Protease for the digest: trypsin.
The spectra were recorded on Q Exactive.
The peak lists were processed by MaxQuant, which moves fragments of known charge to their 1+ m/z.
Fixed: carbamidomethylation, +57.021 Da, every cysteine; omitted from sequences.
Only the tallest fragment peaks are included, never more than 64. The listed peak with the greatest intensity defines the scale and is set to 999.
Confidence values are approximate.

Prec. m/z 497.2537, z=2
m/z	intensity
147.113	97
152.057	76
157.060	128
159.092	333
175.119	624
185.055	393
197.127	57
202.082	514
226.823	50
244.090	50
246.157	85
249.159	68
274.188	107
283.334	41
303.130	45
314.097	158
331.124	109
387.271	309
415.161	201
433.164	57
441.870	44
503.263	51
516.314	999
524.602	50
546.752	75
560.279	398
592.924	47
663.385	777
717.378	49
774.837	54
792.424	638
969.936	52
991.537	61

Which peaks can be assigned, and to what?
175.119 y1, 274.188 y2, 387.271 y3, 516.314 y4, 663.385 y5, 792.424 y6, 202.082 b2, 331.124 b3, 185.055 b2-17, 314.097 b3-17, 303.130 a3

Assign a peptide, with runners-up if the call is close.
SNEFEIVR (secure)

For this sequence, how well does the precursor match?
The calculated m/z is 497.2536, so the error is +0.1 ppm.

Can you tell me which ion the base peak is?
m/z 516.314 represents y4, namely the last 4 residues (EIVR), charge 1+.

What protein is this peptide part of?
Actin (arp-1, Q9NA98), residues 207 to 214.

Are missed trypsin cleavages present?
The peptide contains none.